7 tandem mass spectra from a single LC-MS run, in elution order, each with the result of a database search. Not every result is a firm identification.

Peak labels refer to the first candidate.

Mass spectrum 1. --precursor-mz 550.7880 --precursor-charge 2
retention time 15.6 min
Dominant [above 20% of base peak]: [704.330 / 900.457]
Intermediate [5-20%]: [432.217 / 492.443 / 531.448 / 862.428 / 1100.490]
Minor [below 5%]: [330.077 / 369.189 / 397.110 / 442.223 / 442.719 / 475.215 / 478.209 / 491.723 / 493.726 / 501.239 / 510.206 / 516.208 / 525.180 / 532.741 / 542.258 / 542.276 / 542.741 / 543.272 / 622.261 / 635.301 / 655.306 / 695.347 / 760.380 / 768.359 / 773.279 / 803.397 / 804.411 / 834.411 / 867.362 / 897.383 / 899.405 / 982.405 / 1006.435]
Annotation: 900.457: y9, 704.330: y7, 432.217: y4, 542.276: prec-NH3++, 442.223: y9-NH3++, 803.397: y8
Candidate sequences: {"TVPVSGQGEAR": "good, 90%"}

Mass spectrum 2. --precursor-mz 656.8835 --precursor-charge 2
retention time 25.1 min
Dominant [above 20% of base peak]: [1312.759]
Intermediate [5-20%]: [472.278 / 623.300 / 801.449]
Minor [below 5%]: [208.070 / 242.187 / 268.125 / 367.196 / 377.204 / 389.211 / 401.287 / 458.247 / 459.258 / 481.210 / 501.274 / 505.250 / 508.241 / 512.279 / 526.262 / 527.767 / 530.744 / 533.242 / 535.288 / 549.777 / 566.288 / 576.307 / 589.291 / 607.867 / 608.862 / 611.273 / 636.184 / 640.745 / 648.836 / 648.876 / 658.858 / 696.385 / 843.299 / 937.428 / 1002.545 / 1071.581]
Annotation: 1312.759: prec, 801.449: y9, 242.187: b2, 389.211: y5, 589.291: y7, 1071.581: y12
Candidate sequences: {"KLAAQVLAEGAGGK": "good, 90%"}

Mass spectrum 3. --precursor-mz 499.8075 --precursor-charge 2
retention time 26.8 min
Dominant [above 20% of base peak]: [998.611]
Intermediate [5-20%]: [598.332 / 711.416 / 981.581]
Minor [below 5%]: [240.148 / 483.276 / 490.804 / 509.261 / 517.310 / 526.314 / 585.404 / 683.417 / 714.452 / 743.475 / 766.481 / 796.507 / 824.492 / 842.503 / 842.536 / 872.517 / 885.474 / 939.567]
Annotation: 998.611: prec, 598.332: b5, 711.416: b6, 796.507: a7, 714.452: y6, 842.503: y7, 683.417: a6, 824.492: b7, 585.404: y5, 490.804: prec-H2O++
Candidate sequences: {"RQEIALLR": "good, 90%"}

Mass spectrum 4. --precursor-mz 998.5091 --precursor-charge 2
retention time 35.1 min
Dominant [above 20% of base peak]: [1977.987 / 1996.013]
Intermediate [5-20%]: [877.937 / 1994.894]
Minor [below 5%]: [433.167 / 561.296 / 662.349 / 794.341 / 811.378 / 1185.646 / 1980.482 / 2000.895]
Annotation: 1996.013: prec, 877.937: y16++, 662.349: y6, 1185.646: y11, 811.378: b7, 561.296: y5, 794.341: b7-NH3
Candidate sequences: {"QIPGYDHPDVVLTGVETR": "tentative, 60%", "another sequence or form": "tentative, 40%"}

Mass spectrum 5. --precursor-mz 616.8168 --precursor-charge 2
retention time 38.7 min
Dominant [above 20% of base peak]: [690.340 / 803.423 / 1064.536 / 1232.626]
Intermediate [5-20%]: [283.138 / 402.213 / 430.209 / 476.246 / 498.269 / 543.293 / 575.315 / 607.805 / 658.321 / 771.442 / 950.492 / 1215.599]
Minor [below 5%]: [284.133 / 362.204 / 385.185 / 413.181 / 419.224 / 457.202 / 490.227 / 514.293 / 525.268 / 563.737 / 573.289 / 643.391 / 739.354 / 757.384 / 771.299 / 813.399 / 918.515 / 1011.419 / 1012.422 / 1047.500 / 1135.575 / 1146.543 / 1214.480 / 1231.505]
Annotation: 1232.626: prec, 690.340: b5, 575.315: b4, 658.321: y5, 543.293: y4, 607.805: prec-H2O++
Candidate sequences: {"FRDRDDRPR": "fair, 80%", "another sequence or form": "speculative, 20%"}

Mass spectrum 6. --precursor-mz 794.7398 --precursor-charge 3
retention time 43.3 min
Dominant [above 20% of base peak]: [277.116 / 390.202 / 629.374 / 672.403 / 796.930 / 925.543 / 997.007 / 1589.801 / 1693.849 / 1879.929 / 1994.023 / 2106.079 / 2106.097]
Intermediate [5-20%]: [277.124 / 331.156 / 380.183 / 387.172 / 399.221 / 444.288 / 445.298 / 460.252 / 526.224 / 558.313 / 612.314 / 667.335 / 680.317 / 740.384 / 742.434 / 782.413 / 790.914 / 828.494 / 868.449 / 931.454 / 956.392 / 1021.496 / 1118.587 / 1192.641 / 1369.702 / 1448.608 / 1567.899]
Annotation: 1879.929: y18, 925.543: y9, 1693.849: y17, 2106.097: y20, 390.202: b3, 672.403: y6, 997.007: y19++, 277.116: b2, 931.454: y18-H2O++, 828.494: y8, 444.288: y4, 399.221: int(IDGL)
Candidate sequences: {"FEIIWDAGHASTEPGVIDGLVR": "good, 90%"}

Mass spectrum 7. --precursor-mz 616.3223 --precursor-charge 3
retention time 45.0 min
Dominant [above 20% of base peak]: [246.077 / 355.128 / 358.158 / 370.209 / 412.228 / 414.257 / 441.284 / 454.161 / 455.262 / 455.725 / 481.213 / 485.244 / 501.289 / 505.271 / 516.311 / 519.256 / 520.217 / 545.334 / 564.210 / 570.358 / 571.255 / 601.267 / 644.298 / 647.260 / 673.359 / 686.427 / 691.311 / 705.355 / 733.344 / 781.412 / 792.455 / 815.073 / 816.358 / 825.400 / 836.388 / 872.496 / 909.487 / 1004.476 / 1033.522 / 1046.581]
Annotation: 686.427: y7, 516.311: y5, 644.298: b6-H2O, 370.209: int(AAVQ), 733.344: b7, 872.496: y9, 705.355: a7
Candidate sequences: {"VQFATDAELDAAVQVAAK": "tentative, 60%", "another sequence or form": "tentative, 40%"}

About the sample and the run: Source organism: Caulobacter vibrioides NA1000. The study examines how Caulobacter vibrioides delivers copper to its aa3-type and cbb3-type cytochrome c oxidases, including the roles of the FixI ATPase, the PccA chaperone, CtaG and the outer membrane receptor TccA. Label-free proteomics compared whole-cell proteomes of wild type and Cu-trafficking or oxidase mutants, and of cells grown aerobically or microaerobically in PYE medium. The sample: strain: NA1000; material: whole cells. Digestion of the proteins employed trypsin. Instrument = timsTOF Pro.